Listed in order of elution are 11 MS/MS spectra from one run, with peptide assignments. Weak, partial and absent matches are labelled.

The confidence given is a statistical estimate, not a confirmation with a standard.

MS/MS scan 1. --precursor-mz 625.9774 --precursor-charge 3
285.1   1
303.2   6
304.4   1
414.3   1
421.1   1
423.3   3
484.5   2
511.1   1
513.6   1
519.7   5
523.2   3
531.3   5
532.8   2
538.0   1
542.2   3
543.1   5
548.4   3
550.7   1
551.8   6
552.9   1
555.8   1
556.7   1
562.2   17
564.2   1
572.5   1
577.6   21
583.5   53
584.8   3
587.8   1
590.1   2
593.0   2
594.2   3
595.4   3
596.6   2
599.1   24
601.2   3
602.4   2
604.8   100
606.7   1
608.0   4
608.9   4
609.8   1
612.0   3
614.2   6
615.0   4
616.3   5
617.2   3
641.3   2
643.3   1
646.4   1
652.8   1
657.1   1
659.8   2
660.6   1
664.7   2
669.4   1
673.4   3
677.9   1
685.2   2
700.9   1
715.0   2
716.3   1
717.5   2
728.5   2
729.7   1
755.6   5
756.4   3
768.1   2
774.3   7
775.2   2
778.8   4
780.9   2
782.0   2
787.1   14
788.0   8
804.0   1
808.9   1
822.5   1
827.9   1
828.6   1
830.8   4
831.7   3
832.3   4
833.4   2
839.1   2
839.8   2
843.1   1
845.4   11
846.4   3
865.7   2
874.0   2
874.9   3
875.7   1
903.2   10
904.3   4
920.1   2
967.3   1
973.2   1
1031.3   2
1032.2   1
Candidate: (-17.03)-QYQKFC(+57.02)EQHLLDVGK
Probability: 0.60
Close rivals: n/a
Observed mass: 1874.910 Da
Assignments:
303.2 y3
548.4 b8²⁺
787.1 b12²⁺
577.6 b14³⁺

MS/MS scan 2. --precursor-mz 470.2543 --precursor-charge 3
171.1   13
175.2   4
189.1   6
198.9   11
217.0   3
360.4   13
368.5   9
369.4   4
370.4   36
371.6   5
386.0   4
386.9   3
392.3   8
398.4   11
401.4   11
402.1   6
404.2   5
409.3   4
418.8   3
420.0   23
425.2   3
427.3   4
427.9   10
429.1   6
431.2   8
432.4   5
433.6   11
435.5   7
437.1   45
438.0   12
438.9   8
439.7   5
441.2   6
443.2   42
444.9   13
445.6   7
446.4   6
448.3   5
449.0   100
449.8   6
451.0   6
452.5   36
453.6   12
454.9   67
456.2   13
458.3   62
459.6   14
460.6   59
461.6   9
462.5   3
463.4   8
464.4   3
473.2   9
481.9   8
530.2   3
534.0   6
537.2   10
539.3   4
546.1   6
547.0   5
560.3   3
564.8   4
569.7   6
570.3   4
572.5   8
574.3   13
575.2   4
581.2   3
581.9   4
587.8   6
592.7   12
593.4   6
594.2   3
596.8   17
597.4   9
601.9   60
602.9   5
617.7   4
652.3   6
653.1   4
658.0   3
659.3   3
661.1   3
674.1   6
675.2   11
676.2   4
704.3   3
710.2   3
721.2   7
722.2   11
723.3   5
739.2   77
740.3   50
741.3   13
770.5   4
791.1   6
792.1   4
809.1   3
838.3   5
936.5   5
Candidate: no peptide assigned
Observed mass: 1407.741 Da

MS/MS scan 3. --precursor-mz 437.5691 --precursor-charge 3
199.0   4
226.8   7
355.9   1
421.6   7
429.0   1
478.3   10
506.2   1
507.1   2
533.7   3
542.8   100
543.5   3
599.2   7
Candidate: LIEIGSYRGM(+15.99)R
Probability: 0.90
Close rivals: n/a
Bonds covered: 4 of 10; Protein match: Small ribosomal subunit protein uS13 (rpsM, A0A2T5IP93); Residues: 80-90; Observed mass: 1309.685 Da
Assignments:
421.6 y7²⁺
478.3 y8²⁺
542.8 y9²⁺
599.2 y10²⁺
533.7 y9-H2O²⁺
199.0 a2

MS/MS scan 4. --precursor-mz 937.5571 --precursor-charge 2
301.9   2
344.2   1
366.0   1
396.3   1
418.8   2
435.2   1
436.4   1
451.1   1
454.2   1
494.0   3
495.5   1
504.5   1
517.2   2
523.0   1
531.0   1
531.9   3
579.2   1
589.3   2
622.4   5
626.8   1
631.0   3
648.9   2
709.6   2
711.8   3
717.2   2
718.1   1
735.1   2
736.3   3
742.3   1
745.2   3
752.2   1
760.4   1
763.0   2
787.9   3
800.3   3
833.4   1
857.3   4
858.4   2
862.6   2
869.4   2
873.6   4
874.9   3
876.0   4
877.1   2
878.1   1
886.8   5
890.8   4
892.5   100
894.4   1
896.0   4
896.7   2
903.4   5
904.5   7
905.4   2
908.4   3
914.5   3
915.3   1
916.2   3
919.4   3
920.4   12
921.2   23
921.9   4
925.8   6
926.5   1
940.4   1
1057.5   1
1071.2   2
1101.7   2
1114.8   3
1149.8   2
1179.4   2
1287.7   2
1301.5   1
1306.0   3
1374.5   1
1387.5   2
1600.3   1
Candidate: no confident match
Observed mass: 1873.100 Da

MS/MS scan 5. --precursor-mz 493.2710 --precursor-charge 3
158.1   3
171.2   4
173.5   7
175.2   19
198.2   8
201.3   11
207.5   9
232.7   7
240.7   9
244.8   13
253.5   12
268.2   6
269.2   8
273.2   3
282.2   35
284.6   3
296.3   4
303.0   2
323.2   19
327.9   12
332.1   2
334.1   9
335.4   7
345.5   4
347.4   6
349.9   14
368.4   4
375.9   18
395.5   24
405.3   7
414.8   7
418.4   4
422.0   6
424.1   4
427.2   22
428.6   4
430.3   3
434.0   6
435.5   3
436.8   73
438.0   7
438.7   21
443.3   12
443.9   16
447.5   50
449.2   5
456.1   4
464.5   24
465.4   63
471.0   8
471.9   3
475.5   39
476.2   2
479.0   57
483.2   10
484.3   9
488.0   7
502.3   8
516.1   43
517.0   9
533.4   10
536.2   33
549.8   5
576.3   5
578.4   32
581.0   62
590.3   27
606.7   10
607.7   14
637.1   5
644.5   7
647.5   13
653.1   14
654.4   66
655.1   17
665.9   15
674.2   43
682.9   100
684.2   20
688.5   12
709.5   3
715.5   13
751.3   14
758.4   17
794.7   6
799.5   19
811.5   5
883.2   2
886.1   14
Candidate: LGFEGGQTPLFRR
Probability: 0.98
Close rivals: n/a
Bonds covered: 6 of 12; Protein match: Large ribosomal subunit protein uL15 (rplO, A0A2T5IP64); Residues: 48-60; Observed mass: 1476.791 Da
Assignments:
175.2 y1
688.5 y5
516.1 y9²⁺
581.0 y10²⁺
654.4 y11²⁺
436.8 y11³⁺
682.9 y12²⁺
171.2 b2
395.5 y6²⁺ or b8²⁺

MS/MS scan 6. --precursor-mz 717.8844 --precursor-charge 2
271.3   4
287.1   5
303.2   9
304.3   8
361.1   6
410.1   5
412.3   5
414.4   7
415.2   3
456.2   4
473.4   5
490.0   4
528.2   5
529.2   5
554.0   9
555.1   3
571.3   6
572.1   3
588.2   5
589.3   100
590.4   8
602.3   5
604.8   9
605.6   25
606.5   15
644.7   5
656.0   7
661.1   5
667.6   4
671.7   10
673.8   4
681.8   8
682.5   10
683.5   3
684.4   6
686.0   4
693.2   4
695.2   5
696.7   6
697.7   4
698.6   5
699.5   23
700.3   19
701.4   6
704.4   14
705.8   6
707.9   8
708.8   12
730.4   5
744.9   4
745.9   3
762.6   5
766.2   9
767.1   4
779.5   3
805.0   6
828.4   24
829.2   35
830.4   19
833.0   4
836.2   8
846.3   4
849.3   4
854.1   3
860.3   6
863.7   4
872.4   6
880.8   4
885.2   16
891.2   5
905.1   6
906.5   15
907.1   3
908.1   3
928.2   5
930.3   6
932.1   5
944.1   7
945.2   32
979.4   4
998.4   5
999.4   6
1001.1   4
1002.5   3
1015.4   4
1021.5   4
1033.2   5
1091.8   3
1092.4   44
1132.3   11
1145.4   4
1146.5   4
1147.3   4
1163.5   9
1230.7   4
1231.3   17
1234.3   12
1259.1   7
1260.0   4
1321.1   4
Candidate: ISAAFDIDEAVVGK
Probability: 0.98
Close rivals: n/a
Bonds covered: 9 of 13; Protein match: Redox-sensing transcriptional repressor Rex (rex, A0A2T5IQ21); Residues: 111-124; Observed mass: 1433.754 Da
Assignments:
303.2 y3
602.3 y6
945.2 y9
1092.4 y10
1163.5 y11
1234.3 y12
490.0 b5
604.8 b6
1033.2 b10
1132.3 b11
1231.3 b12
1145.4 y11-H2O
1015.4 b10-H2O
708.8 precursor-H2O²⁺

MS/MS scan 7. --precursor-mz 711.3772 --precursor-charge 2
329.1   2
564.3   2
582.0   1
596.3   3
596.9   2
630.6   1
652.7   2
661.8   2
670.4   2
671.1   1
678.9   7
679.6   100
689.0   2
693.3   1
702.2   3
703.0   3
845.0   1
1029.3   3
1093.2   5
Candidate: unassigned
Observed mass: 1420.740 Da

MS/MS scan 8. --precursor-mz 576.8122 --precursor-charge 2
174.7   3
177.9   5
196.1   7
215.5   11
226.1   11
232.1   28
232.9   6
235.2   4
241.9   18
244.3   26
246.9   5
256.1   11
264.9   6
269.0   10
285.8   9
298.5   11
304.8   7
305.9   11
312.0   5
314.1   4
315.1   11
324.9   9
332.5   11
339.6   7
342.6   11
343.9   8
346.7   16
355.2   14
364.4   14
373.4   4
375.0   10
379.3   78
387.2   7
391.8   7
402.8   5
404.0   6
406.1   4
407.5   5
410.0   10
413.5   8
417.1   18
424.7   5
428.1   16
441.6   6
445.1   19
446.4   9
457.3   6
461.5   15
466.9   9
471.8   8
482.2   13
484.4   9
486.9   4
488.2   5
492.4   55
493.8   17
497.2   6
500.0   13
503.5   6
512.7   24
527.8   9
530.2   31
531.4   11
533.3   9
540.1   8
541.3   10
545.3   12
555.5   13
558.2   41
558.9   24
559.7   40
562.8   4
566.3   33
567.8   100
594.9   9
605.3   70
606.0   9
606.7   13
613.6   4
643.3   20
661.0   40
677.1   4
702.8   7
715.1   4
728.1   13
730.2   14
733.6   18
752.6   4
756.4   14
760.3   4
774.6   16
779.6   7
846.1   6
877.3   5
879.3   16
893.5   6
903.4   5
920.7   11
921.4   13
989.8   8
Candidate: no peptide assigned
Observed mass: 1151.610 Da

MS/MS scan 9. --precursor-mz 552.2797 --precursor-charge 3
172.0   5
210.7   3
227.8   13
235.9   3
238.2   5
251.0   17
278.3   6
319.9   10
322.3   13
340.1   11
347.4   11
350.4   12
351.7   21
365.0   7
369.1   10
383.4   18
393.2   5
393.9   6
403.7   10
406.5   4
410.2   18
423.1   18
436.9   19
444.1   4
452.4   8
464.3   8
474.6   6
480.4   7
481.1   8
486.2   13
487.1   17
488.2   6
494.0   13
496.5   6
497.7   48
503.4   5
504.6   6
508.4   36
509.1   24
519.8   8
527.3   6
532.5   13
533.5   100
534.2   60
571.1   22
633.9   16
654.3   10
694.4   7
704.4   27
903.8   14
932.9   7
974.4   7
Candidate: unidentified
Observed mass: 1653.817 Da

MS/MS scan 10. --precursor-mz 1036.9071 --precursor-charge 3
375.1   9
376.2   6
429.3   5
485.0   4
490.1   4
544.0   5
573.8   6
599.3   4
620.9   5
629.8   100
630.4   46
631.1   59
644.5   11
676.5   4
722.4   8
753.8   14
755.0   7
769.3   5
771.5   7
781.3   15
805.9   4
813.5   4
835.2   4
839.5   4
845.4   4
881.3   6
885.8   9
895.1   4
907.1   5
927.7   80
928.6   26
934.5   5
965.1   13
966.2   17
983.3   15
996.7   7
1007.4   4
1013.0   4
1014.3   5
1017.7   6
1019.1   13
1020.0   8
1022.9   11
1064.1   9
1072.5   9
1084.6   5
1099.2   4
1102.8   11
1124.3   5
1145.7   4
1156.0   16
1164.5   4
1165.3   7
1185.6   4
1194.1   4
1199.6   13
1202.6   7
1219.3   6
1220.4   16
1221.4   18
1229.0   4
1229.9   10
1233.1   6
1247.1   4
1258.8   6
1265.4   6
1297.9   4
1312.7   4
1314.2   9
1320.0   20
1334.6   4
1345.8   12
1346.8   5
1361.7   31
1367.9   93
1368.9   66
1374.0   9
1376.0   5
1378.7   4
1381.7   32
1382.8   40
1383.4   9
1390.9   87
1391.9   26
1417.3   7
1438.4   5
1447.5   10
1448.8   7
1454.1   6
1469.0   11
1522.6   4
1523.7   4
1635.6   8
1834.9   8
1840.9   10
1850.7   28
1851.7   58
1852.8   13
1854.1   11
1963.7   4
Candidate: SQLPLIEAITQGQLRSDIPTFRPGDTVR
Probability: 0.90
Close rivals: n/a
Bonds covered: 9 of 27; Protein match: Large ribosomal subunit protein bL19 (rplS, A0A2T5IAE0); Residues: 2-29; Observed mass: 3107.699 Da
Assignments:
375.1 y3
490.1 y4
629.8 y11²⁺
1164.5 y21²⁺
1229.0 y22²⁺
1390.9 y25²⁺
927.7 y25³⁺
1447.5 y26²⁺
781.3 b7
1850.7 b17
1963.7 b18
1233.1 b22²⁺
1367.9 b25²⁺
1381.7 y25-H2O²⁺
835.2 b8-NH3
965.1 y26³⁺ or b9
1072.5 y19²⁺ or b20-H2O²⁺
1156.0 y21-NH3²⁺ or y21-H2O²⁺
1220.4 y22-NH3²⁺ or y22-H2O²⁺

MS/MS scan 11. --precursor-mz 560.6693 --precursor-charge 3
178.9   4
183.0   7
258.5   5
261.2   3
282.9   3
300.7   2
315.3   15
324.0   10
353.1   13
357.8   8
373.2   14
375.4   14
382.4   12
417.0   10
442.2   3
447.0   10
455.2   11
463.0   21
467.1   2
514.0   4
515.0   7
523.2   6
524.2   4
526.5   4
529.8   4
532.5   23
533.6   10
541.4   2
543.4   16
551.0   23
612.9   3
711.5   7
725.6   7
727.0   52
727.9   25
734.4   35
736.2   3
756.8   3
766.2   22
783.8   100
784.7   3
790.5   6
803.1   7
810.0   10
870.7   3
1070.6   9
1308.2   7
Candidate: not identified
Observed mass: 1678.986 Da

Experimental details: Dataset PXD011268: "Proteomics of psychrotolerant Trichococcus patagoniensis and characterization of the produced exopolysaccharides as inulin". Sample source (organism): Trichococcus patagoniensis. The sample: strain: DSM 18806T; material: cells; treatment: growth at 0 °C; extract: French press lysate, in-gel tryptic digest; fraction: gel slice d. The sample was digested using trypsin. Fragmentation was carried out by CID, with LTQ Orbitrap as the instrument. Fragments were measured at unit resolution, so match them within 0.5 m/z.